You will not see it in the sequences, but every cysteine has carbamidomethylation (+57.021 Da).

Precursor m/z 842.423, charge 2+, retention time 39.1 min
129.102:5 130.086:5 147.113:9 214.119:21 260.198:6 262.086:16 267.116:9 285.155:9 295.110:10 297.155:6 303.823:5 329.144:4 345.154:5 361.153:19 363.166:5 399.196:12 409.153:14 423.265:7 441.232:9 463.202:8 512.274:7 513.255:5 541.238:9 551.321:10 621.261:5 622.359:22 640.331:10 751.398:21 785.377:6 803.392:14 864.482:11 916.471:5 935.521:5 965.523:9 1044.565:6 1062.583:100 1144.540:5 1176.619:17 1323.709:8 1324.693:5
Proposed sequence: VNM(ox)FNPTLEAQYIK (prob. 99%)
Mods: oxidation on M3
Elemental formula: C76H118N18O23S
Bond coverage: 12 of 13
Protein match: Lactadherin (Mfge8, P21956)
Position in protein: 271-284
Organism: Mus musculus
Stretches of unproven order: V1-N2
Fragment annotation:
129.102 5 y1-H2O
130.086 5 y1-NH3
147.113 9 y1
214.119 21 b2
260.198 6 y2
262.086 16 NM(ox) internal
267.116 9 M(ox)F-CO internal
285.155 9 ?
295.110 10 M(ox)F internal
297.155 6 b3-CH4SO
303.823 5 ?
329.144 4 EAQ internal
345.154 5 ?
361.153 19 b3
363.166 5 AQY internal
399.196 12 ?
409.153 14 NM(ox)F internal
423.265 7 y3
441.232 9 PTLE internal
463.202 8 ?
512.274 7 PTLEA internal
513.255 5 ?
541.238 9 ?
551.321 10 y4
621.261 5 ?
622.359 22 y5
640.331 10 PTLEAQ internal
751.398 21 y6
785.377 6 ?
803.392 14 ?
864.482 11 y7
916.471 5 ?
935.521 5 ?
965.523 9 y8
1044.565 6 y9-H2O
1062.583 100 y9
1144.540 5 ?
1176.619 17 y10
1323.709 8 y11
1324.693 5 ?

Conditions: Sampled organism(s): Mus musculus. The study asks whether intra-articular senolytic treatment (UBX0101, a p53/MDM2 interaction inhibitor) changes oxidative post-translational modifications (advanced glycation and lipoxidation end products) and protein abundance in knee joint cartilage of young and aged mice with surgically induced osteoarthritis. Young (10 week) and aged (19 month) male mice received anterior cruciate ligament transection and then vehicle or UBX0101 injections, and cartilage proteins were analysed by label-free proteomics. Conditions of this sample: strain: C57BL/6; material: knee joint cartilage; health: osteoarthritis (anterior cruciate ligament transection). The peptides result from digestion with trypsin. MS used: Q Exactive HF.